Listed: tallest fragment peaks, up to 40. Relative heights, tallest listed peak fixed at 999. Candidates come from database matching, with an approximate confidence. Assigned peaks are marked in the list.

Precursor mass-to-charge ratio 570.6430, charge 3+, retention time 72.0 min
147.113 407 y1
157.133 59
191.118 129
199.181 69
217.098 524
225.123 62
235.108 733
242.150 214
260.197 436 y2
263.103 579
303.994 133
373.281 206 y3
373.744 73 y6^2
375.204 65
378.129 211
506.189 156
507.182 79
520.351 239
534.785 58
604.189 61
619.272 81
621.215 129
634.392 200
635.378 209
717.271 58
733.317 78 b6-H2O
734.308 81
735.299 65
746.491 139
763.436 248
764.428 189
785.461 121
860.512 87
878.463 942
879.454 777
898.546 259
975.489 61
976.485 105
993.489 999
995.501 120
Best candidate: KYDNETVNPYLIIK
Reliability: 0.90
Chemical formula: C79H124N18O24 | Calculated monoisotopic mass: 1708.9036 Da | Cleavages seen: 4 of 13 | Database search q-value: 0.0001 | From protein: Calpain-6 (CAPN6, E1BJ18) | Location: 531-544 | Order taken from the database: K1-N8, P9-L11
Likely also present: FDDENFILK, charge 2, m/z 570.78; its peaks: 263.103 is b2, 378.129 is b3, 520.351 is y4, 621.215 is b5, 634.392 is y5, 763.436 is y6, 878.463 is y7, 993.489 is y8

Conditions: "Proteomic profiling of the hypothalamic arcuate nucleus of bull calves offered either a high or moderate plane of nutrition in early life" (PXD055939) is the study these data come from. Species: Bos taurus. The study asks how a high versus moderate plane of nutrition from 2 to 12 weeks of age affects the proteome of the hypothalamic arcuate nucleus in dairy bull calves, in the context of earlier reproductive development. Arcuate nucleus tissue was collected at 12 weeks of age from calves in both diet groups and analysed by label-free proteomics, alongside miRNA and mRNA sequencing. Tissue homogenised with beads, protein extracted and digested with the PreOmics iST kit; peptides in 3% acetonitrile/0.1% formic acid analysed by label-free nanoLC-MS/MS on an M-Class UPLC coupled to a Q Exactive HF-X; MaxQuant/Andromeda search. Sample conditions: material: hypothalamic arcuate nucleus. Enzyme used for proteolysis: trypsin. MS/MS fragmentation: HCD.